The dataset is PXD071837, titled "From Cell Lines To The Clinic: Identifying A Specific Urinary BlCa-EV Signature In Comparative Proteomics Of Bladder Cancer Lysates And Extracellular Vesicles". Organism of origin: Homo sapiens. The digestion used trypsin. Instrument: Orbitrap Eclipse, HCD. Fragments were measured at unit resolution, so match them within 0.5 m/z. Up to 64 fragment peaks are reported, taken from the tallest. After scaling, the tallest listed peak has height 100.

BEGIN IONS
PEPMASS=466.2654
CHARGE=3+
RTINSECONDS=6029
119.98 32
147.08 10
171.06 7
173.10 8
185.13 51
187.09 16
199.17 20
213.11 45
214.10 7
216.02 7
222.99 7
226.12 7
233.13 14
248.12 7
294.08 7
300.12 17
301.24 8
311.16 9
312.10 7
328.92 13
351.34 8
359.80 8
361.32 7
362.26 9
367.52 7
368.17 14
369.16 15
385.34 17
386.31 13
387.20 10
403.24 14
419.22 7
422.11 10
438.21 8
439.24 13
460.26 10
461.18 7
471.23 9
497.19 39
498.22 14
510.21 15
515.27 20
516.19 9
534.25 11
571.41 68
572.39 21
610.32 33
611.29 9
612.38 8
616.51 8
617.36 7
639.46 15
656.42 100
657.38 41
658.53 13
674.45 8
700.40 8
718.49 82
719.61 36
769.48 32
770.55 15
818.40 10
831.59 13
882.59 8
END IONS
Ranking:
1. GQPDEELKPKKK	0.35
2. other	0.65
Identified fragments: 147.08: y1 | 248.12: y6+++ | 328.92: b6++ | 385.34: b7++ or y3-H2O | 403.24: y3 | 510.21: b5-NH3 | 656.42: b6 | 657.38: b6 13C | 769.48: b7 | 770.55: b7 13C